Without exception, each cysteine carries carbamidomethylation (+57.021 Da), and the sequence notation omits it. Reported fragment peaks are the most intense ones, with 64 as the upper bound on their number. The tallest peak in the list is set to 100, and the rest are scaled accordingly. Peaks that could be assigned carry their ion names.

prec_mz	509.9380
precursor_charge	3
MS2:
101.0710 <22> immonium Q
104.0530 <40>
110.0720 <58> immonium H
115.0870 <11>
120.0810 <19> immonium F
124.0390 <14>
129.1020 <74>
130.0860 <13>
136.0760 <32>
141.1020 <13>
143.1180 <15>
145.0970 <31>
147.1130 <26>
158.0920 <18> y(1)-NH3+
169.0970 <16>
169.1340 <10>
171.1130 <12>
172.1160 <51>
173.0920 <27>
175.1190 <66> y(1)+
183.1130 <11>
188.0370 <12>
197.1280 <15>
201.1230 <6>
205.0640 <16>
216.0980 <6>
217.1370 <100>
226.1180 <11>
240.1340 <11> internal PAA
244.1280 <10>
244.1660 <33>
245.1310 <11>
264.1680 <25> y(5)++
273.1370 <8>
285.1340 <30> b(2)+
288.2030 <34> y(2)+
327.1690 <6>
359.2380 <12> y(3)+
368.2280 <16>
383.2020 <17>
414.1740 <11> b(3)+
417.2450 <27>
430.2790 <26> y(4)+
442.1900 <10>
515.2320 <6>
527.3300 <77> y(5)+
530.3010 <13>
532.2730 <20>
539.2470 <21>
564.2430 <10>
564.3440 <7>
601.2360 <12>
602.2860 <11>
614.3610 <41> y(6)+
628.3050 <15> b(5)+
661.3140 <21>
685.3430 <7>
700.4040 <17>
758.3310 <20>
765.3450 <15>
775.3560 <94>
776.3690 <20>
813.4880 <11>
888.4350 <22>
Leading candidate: FHETLASQSPAAIR, probability 99%
Mods: none; Elemental formula: C67H106N20O21; Mass error: +5.2 ppm; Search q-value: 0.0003; Measured neutral mass: 1526.792 Da; Stretches of unproven order: F1-H2, T4-L5, A6-Q8

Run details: The sample was taken from Neurospora crassa. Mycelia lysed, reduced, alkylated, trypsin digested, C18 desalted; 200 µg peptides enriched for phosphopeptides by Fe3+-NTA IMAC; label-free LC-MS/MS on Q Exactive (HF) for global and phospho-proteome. Sample details: strain: FGSC 2489; genotype: wild type; medium: Vogel's salts, pre-grown on 2% sucrose; treatment: glucomannodextrins; dose: 2 mM; time: 2 minute. Proteins were subjected to digestion with trypsin.